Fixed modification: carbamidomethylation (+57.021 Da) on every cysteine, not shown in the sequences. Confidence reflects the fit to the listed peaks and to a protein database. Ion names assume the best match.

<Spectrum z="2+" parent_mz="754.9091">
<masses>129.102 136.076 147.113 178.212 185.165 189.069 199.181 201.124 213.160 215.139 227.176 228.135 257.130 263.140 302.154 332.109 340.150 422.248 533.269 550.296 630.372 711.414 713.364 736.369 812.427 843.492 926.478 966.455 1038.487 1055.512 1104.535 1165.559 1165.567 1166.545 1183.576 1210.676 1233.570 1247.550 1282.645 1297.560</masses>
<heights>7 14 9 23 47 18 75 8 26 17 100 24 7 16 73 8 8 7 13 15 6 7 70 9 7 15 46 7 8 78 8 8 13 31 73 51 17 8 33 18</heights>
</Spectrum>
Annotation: [(129.10, "y1-H2O"), (136.08, "Imm-Y"), (147.11, "y1"), (185.17, "LV-CO internal"), (199.18, "a2"), (213.16, "LV internal"), (227.18, "b2"), (228.14, "VQ internal"), (263.14, "VY internal"), (422.25, "y3"), (533.27, "y4-NH3"), (550.30, "y4"), (713.36, "y5"), (812.43, "y6"), (926.48, "y7"), (1038.49, "y8-NH3"), (1055.51, "y8"), (1165.57, "y9-H2O"), (1166.55, "y9-NH3"), (1183.58, "y9"), (1282.65, "y10")]
Top hit: ILVQENVYQQFK (99%)
Backbone bonds with an ion: 9 of 11
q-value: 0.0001
Protein match: Uncharacterized protein LOC113505345 (LOC113505345, A0A7E5WU39)
Location: 229-240
Neutral mass: 1507.804 Da
Stretches of unproven order: Q10-F11

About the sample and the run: The study covers Spodoptera frugiperda and Trichoplusia ni. Sample details: strain: High Five; material: cells; extract: tryptic peptides, high pH reversed-phase prefractionated; method: MaxQuant Andromeda peak list, HCD FTMS. Proteolytic enzyme: trypsin. The software merged each recognised isotope cluster into one peak at charge 1.